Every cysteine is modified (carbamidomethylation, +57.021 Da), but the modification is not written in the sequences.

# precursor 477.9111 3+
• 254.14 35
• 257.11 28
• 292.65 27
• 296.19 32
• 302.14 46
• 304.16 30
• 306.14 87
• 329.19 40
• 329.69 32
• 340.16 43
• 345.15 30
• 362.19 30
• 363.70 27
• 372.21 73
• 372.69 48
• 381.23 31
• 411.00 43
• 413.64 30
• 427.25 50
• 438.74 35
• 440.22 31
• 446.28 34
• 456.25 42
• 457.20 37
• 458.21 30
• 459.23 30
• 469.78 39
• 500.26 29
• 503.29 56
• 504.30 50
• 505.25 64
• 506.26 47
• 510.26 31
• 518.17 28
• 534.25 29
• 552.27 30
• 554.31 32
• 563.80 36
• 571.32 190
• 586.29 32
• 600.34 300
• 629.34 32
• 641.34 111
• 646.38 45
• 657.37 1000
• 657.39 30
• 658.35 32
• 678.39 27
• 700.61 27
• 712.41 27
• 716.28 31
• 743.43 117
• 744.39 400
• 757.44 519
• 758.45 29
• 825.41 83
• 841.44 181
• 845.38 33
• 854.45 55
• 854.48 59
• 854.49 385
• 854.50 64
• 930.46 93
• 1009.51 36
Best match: TGFVPSGSGAIEPGR - 90%
Molecular formula: C62H98N18O21; Precursor error: -2.7 ppm; Protein: TonB-dependent receptor (CCNA_02910, A0A0H3CBS1); Species: Caulobacter vibrioides
Fragment matches:
m/z 306.14: b3
m/z 329.19: y3
m/z 440.22: y4-H2O
m/z 505.25: y11-H2O++
m/z 563.80: y12++
m/z 571.32: y5
m/z 825.41: y9-H2O
m/z 930.46: y10
m/z 1009.51: y11-H2O

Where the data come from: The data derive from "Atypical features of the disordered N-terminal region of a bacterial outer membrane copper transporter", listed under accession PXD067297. The specimen is from Caulobacter vibrioides NA1000. Proteolysis: trypsin. Spectra were acquired on timsTOF Pro.